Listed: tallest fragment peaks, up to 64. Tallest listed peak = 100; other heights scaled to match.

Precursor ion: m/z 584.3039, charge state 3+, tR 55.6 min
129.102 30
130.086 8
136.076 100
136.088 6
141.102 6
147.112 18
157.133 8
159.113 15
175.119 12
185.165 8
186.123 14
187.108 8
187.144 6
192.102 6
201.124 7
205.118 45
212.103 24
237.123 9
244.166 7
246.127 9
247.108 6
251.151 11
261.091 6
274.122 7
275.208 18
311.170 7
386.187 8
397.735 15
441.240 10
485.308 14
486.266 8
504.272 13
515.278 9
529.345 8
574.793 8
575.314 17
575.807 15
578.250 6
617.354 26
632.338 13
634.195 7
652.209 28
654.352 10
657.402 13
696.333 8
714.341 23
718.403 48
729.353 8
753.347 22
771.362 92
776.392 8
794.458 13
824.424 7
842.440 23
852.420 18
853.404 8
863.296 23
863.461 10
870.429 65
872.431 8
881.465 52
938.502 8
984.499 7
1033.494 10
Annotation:
129.102  y1-18
130.086  y1-17
136.076  immonium Y
147.112  y1
187.108  y3-17^2
275.208  y2
386.187  b7^2
441.240  y7^2
486.266  y4-18
504.272  y4
617.354  y5
696.333  b6-18
714.341  b6
718.403  y6
753.347  b7-18
771.362  b7
842.440  a8
852.420  b8-18
853.404  b8-17
863.461  y7-18
870.429  b8
881.465  y7
1033.494  b9
Possible sequences:
1) [+42.0106]-LRTEGDGVYTLNDKK, probability 0.75

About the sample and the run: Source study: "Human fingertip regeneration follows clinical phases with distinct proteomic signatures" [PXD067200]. Sample origin: Homo sapiens. Sample conditions: material: wound fluid; clinical group: fingertip amputation wound; treatment: silicone finger cap. Proteins were cut into peptides with trypsin. Tandem mass spectra were obtained on Q Exactive HF.